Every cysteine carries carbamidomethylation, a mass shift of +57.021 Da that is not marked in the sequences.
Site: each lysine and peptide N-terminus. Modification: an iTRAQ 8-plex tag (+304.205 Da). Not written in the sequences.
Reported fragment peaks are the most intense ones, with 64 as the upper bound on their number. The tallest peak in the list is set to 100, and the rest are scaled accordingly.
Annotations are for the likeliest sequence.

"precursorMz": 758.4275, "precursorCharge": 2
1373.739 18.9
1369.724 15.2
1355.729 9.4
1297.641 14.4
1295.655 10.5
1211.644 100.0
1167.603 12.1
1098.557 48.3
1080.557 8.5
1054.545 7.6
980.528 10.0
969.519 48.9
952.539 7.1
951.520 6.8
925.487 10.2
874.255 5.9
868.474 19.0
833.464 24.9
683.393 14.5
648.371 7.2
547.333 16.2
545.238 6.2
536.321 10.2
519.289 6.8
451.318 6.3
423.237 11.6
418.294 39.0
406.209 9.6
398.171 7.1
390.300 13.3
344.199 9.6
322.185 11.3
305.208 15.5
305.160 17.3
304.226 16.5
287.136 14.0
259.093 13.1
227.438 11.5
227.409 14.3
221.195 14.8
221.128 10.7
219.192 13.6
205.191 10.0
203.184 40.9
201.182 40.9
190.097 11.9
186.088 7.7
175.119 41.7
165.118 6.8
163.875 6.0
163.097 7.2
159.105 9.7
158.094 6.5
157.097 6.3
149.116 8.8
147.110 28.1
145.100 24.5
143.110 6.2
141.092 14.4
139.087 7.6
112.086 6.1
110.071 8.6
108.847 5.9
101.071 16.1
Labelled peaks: y(1) 175.119, y(2) 322.185, y(3) 423.237, y(4) 536.321, y(5) 683.393, y(7) 868.474, y(8) 969.519, y(9) 1098.557, b(1) 418.294, b(2) 547.333, b(5) 833.464, b(6) 980.528, y(1)-17 158.094, y(2)-17 305.160, y(3)-17 406.209, y(4)-17 519.289, y(8)-18 951.520, y(9)-18 1080.557, a(1) 390.300, a(6) 952.539, int. TGQ 287.136, imm Q 101.071, imm R-17 112.086
Leading candidate: LETGQFLTFR (0.99)
Explained intensity: 40%
Bond coverage: 8 of 9
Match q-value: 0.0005
Neutral mass: 1514.840 Da
Order not fixed by the main ion series: G4-Q5

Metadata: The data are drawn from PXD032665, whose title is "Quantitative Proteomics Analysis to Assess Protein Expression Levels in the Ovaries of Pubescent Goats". Species of origin: Capra hircus. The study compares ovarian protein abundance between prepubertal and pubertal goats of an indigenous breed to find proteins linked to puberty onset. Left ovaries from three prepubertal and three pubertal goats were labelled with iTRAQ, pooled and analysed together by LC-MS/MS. Conditions of this sample: strain: Anhui white goat; material: ovary; itraq mix: prepubertal and pubertal ovaries. Protease for the digest: trypsin. Spectra were acquired on Q Exactive HF.